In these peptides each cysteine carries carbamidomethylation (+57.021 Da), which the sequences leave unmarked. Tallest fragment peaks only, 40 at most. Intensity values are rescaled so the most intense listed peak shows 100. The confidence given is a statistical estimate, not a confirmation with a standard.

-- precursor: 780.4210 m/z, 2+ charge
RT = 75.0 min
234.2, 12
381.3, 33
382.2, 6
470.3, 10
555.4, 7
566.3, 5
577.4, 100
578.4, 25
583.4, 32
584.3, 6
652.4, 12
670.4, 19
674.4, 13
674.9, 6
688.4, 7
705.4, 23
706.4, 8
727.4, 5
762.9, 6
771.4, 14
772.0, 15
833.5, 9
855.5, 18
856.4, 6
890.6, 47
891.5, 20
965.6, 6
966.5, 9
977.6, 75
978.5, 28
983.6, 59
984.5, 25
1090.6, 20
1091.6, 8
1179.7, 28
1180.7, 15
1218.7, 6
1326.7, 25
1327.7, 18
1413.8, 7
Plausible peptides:
1. VLEQLSGQQPVFSK, probability 99%
Mods: none; Formula: C70H114N18O22; Calculated mass: 1558.8355 Da; Matched intensity: 97%; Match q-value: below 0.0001; Protein's organism: Prymnesium parvum; Precursor neutral mass: 1558.827 Da
Peak annotations: 234.2 (y2), 381.3 (y3), 382.2 (y3+i), 470.3 (b4), 555.4 (a5), 566.3 (b5-NH3), 577.4 (y5), 578.4 (y5+i), 583.4 (b5), 584.3 (b5+i), 652.4 (b6-H2O), 670.4 (b6), 674.4 (y12(2+)), 688.4 (y6-NH3), 705.4 (y6), 706.4 (y6+i), 727.4 (b7), 771.4 (precursor-H2O(2+)), 833.5 (y7), 855.5 (b8), 856.4 (b8+i), 890.6 (y8), 891.5 (y8+i), 965.6 (b9-H2O), 966.5 (b9-NH3), 977.6 (y9), 978.5 (y9+i), 983.6 (b9), 984.5 (b9+i), 1090.6 (y10), 1091.6 (y10+i), 1179.7 (b11), 1180.7 (b11+i), 1218.7 (y11), 1326.7 (b12), 1327.7 (b12+i), 1413.8 (b13)

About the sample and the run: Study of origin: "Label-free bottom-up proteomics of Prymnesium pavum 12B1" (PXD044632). Species of origin: Prymnesium parvum. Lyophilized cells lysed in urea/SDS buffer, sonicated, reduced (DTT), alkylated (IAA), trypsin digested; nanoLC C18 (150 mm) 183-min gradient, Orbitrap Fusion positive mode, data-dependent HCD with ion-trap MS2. The sample: strain: 12B1; material: lyophilized cell pellet; extract: tryptic peptides (urea/SDS lysate). The proteins underwent trypsin digestion. The instrument in this experiment was Orbitrap Fusion; ions were fragmented by CID. MS2 resolution: low (0.5 m/z tolerance).